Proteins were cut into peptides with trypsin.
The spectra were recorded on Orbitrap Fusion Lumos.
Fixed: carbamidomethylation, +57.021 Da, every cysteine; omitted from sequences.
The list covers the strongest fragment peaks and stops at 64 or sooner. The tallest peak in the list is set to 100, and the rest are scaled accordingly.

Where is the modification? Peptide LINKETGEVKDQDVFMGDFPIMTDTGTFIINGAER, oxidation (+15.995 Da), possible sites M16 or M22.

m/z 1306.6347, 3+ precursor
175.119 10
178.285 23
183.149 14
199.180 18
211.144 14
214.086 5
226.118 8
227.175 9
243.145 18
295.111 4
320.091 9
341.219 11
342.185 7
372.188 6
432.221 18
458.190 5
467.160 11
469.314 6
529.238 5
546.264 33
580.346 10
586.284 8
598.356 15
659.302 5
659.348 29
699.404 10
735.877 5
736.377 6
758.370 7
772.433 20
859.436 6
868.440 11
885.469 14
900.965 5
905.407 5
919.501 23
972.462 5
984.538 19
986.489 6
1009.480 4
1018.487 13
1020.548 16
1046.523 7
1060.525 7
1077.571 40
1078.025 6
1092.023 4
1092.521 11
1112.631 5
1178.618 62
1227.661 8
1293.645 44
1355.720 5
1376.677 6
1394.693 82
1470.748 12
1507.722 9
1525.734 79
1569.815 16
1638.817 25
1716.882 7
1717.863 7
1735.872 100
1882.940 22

The position is M16, as in LINKETGEVKDQDVFM[+15.9949]GDFPIMTDTGTFIINGAER. The assignment to M16 agrees with y14 at 1525.734, y15 at 1638.817 and y16 at 1735.872, while the assignment to M22 does not.

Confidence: confident
Peak assignments:
175.119: y1 +R
432.221: y4 +GAE
546.264: y5 +N
659.348: y6 +I
772.433: y7 +I
919.501: y8 +F
1020.548: y9 +T
1077.571: y10 +G
1178.618: y11 +T
1293.645: y12 +D
1394.693: y13 +T
1525.734: y14 +M
1638.817: y15 +I
1735.872: y16 +P
868.440: y16(2+)
1882.940: y17 +F
227.175: b2 +LI
341.219: b3 +N
469.314: b4 +K
598.356: b5 +E
699.404: b6 +T
885.469: b8 +GE
984.538: b9 +V
1112.631: b10 +K
1227.661: b11 +D
1355.720: b12 +Q
1470.748: b13 +D
735.877: b13(2+)
1569.815: b14 +V
1716.882: b15 +F
1018.487: b18(2+) +M[+15.9949]GD
1092.023: b19(2+) +F
529.238: y5-NH3
1376.677: y13-H2O
1507.722: y14-H2O
1717.863: y16-H2O
859.436: y16-H2O(2+)
580.346: b5-H2O
1009.480: b18-H2O(2+)
199.180: a2
183.149: internal-PI-CO
211.144: internal-PI
243.145: internal-NK
295.111: internal-FM[+15.9949]
320.091: internal-M[+15.9949]GD
342.185: internal-PIM
372.188: internal-NKE
458.190: internal-DQDV
467.160: internal-FM[+15.9949]GD
736.377: b13(2+) isotope
1092.521: b19(2+) isotope